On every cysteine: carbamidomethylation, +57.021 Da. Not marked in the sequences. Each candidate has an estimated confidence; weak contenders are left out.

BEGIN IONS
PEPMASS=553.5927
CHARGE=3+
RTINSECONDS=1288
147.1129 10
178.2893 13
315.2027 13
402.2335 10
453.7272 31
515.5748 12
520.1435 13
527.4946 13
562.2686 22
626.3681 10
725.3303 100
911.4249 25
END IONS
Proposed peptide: DRK[GG]SM[Oxidation]SVYCSPAK - high
Modifications: a diglycine remnant of ubiquitin on K3 and oxidation on M5 | Formula: C67H111N21O24S2 | Calculated mass: 1657.7552 Da | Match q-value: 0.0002 | Source protein: Sarcoplasmic/endoplasmic reticulum calcium ATPase 1 (Atp2a1, Q8R429) | Protein's organism: Mus musculus | Stretches of unproven order: D1-M5, S6-V7, P11-A12
Interpreted peaks: 147.1129 -> y1 +K, 315.2027 -> y3 +PA, 402.2335 -> y4 +S, 562.2686 -> y5 +C, 725.3303 -> y6 +Y, 911.4249 -> y8 +SV

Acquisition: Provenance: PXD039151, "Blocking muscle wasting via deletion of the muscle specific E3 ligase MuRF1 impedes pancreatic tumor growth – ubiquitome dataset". Organism: Mus musculus. Conditions of this sample: material: tibialis anterior muscle (pooled); extract: diGly (K-ε-GG) ubiquitin remnant peptide enrichment. The proteins were cleaved with trypsin. Tandem mass spectra were obtained on Orbitrap Fusion Lumos by means of HCD fragmentation.